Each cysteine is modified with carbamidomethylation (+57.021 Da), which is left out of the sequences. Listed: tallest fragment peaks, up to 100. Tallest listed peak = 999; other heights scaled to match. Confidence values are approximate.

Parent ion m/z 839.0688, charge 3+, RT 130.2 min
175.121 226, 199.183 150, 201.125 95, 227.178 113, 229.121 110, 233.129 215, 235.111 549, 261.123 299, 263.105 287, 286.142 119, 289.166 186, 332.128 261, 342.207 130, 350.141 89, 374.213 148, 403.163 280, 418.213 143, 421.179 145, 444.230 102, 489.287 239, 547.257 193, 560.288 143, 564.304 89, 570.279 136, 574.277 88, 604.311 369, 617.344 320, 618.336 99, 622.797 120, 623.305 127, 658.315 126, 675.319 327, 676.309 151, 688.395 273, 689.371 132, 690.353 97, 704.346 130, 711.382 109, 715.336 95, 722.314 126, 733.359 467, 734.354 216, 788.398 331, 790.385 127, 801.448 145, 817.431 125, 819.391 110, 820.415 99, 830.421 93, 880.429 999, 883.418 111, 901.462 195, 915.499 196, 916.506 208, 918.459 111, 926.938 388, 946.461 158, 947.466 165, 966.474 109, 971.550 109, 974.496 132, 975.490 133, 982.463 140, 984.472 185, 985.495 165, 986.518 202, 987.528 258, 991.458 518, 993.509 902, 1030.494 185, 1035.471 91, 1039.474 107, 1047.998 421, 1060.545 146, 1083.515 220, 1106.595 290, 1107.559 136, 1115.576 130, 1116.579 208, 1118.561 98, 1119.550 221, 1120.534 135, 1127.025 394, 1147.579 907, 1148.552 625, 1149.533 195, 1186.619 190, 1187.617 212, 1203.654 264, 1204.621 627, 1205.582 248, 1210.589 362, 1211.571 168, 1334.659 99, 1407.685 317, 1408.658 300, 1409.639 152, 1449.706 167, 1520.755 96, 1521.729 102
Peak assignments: y1 at 175.121; y2 at 289.166; y3 at 418.213; y4 at 547.257; y5 at 675.319; y6 at 788.398; y7 at 901.462; y13(2+) at 819.391; y14(2+) at 883.418; y15(2+) at 926.938; y17(2+) at 1047.998; y18(2+) at 1083.515; y19(2+) at 1127.025; b2 at 263.105; b3 at 350.141; b4 at 421.179; b9 at 991.458; b10 at 1119.550; y8-NH3 at 1035.471; y16-H2O(2+) at 982.463; y17-NH3(2+) at 1039.474; b3-H2O at 332.128; b4-H2O at 403.163; a2 at 235.111
Top hit: DFSALESQLQDTQELLQEENR with a sodium ion in place of a proton (+21.982 Da); the site is not settled (probable)
Taxon: Homo sapiens | Observed mass: 2514.185 Da

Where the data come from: In terms of species, the sample is from Homo sapiens. The protease here was trypsin. Acquired on Q Exactive with HCD.